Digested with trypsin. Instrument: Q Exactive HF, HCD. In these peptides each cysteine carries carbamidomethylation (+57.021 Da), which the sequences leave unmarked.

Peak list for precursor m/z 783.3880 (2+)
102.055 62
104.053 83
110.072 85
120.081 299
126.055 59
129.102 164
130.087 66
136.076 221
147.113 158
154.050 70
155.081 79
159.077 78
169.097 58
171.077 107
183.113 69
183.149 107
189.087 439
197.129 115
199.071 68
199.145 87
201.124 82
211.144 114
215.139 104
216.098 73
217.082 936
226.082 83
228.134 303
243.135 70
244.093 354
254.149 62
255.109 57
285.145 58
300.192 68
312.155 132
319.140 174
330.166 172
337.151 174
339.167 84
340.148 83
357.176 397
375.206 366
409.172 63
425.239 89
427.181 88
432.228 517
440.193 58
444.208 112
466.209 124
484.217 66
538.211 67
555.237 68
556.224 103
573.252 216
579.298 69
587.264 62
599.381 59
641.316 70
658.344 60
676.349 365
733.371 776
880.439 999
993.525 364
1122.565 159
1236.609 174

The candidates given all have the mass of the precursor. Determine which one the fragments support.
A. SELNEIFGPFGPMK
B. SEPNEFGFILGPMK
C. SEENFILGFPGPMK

Answer: A
The b and y ion matches total 14 for A, 4 for B and 6 for C.

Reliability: 99%
Peaks accounted for: y1 = 147.113; y3 = 375.206; y4 = 432.228; y5 = 579.298; y6 = 676.349; y7 = 733.371; y8 = 880.439; y9 = 993.525; y10 = 1122.565; y11 = 1236.609; b2 = 217.082; b3 = 330.166; b4 = 444.208; b5 = 573.252; y1-18 = 129.102; y1-17 = 130.087; b2-18 = 199.071; b3-18 = 312.155; b4-17 = 427.181; b5-18 = 555.237; b5-17 = 556.224; a2 = 189.087; internal GP = 155.081; internal EL-28 = 215.139; internal NE-28 = 216.098; internal NE-18 = 226.082; internal LN = 228.134; internal EL = 243.135; internal NE = 244.093; internal ELN-18 = 339.167; internal ELN = 357.176; immonium E = 102.055; immonium M = 104.053; immonium F = 120.081